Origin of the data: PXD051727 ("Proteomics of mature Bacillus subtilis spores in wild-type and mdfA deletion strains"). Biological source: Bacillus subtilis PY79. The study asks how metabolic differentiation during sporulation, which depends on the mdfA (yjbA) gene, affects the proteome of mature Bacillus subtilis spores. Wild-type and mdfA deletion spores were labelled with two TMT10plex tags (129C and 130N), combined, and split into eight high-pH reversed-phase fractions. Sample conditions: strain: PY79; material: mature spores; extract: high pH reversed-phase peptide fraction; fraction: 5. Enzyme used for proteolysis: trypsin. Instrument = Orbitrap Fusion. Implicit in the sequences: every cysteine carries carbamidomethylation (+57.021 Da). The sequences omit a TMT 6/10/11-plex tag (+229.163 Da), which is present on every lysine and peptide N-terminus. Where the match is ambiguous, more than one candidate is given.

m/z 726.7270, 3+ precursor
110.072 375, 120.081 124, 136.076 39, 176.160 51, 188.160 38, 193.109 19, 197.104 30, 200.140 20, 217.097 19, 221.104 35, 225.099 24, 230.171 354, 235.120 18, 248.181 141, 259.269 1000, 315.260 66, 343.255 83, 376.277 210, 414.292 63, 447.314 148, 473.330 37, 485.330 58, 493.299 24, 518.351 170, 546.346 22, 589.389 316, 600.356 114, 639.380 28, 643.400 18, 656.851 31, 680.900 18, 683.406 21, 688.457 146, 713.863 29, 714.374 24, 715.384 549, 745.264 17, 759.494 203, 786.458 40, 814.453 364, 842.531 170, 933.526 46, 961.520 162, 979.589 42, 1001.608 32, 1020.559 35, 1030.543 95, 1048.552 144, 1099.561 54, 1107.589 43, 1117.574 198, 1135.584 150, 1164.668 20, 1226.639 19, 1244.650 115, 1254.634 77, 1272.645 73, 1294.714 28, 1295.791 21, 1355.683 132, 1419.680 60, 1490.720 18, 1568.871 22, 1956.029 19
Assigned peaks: 376.277 is y1 | 447.314 is y2 | 518.351 is y3 | 589.389 is y4 | 688.457 is y5 | 759.494 is y6 | 343.255 is b1 | 414.292 is b2 | 485.330 is b3 | 600.356 is b4 | 715.384 is b5 | 814.453 is b6 | 961.520 is b7 | 1048.552 is b8 | 1135.584 is b9 | 1272.645 is b10 | 1419.680 is b11 | 1490.720 is b12 | 842.531 is y7-CH4SO | 979.589 is y8-CH4SO | 1030.543 is b8-H2O | 1117.574 is b9-H2O | 1254.634 is b10-H2O | 1355.683 is b11-CH4SO | 315.260 is a1 | 786.458 is a6 | 933.526 is a7 | 1020.559 is a8 | 1107.589 is a9 | 1244.650 is a10 | 197.104 is internal SH-CO | 225.099 is internal SH | 110.072 is imm H | 120.081 is imm F | 230.171 is whole tag
Proposed sequence: IAADDVFSSHM[Oxidation]AVAAAK
Est. probability: 99%
Mods: oxidation on M11 | Molecular formula: C90[13C]8H158N22[15N]2O29S | Precursor error: +1.6 ppm | Bond coverage: 16 of 16 | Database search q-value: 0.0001 | Protein match: Beta-ketoacyl-[acyl-carrier-protein] synthase III 1 (fabHA, O34746) | Protein positions: 44-60 | Organism: Bacillus subtilis | Precursor neutral mass: 2177.159 Da | Residues the ladder does not order: none